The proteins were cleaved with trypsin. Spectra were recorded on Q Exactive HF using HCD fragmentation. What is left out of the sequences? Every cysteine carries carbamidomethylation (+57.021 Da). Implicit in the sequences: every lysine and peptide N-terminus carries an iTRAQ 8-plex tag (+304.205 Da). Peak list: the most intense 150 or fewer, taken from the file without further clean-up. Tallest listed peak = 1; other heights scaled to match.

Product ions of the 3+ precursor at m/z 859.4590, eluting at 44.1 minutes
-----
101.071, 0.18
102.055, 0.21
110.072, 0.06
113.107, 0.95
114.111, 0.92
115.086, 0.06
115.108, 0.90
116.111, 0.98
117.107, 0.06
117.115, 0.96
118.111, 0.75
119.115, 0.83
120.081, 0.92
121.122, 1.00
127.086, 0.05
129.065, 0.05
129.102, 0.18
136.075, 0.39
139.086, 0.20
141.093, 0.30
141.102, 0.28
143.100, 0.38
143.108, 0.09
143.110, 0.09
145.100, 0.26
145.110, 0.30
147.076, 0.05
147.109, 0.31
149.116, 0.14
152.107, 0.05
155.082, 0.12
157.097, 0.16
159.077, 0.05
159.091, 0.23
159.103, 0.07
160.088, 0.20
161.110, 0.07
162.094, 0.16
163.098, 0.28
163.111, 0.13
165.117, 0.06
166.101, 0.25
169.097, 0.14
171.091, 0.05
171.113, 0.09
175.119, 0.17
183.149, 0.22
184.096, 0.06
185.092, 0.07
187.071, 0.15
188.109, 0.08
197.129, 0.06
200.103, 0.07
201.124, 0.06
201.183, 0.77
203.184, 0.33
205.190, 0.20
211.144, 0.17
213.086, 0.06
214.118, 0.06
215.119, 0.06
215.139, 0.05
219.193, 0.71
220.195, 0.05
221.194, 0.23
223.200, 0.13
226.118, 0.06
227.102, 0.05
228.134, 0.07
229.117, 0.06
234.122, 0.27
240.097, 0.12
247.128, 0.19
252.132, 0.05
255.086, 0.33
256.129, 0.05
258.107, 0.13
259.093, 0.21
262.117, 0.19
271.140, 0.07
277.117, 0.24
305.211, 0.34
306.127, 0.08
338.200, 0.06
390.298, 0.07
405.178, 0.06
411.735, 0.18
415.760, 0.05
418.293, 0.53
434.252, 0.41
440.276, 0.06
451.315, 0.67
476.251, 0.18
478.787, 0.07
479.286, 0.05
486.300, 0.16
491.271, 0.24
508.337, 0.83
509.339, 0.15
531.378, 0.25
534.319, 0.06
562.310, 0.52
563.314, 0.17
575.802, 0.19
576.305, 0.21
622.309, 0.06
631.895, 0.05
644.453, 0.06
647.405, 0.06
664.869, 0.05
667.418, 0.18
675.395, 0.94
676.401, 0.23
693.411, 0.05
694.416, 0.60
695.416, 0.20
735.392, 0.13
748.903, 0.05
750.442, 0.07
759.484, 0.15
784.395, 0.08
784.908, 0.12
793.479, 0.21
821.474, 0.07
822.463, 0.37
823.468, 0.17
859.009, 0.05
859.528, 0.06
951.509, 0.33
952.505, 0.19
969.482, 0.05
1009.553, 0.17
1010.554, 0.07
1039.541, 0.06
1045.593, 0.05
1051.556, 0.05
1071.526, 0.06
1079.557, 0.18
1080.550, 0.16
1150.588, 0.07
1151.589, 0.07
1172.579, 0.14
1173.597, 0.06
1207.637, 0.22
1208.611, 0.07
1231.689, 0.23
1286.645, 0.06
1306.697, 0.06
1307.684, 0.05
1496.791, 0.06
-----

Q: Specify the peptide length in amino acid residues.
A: It has 18 residues.

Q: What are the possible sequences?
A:
- EGAIFEQAGVNFSEVWGK (confidence 0.99)

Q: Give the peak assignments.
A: Imm-Q at 101.071; Imm-E at 102.055; reporter ion at 113.107; reporter ion at 114.111; reporter ion at 115.108; reporter ion at 116.111; reporter ion at 117.107; reporter ion at 117.115; reporter ion at 118.111; reporter ion at 119.115; reporter ion at 121.122; Imm-W at 159.091; int. AGV at 228.134; int. GVN at 271.140; whole tag at 305.211; int. FEQ at 405.178; b1 at 434.252; y1 at 451.315; b2 at 491.271; y2 at 508.337; y2 isotope at 509.339; a3 at 534.319; b3 at 562.310; b3 isotope at 563.314; b4 at 675.395; y3-18 at 676.401; y3 at 694.416; y3 isotope at 695.416; y4 at 793.479; b5 at 822.463; b5 isotope at 823.468; b6 at 951.509; b6 isotope at 952.505; y6 at 1009.553; y6 isotope at 1010.554; b7 at 1079.557; b8 at 1150.588; b8 isotope at 1151.589; b9 at 1207.637; b10 at 1306.697

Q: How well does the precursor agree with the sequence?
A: The calculated value is m/z 859.4583, and the resulting error is +0.8 ppm.

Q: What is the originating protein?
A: Oxygen-dependent coproporphyrinogen-III oxidase (hemF, B0JPI1), residues 41 to 58.

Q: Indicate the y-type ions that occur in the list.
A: y1, y2, y3, y4 and y6.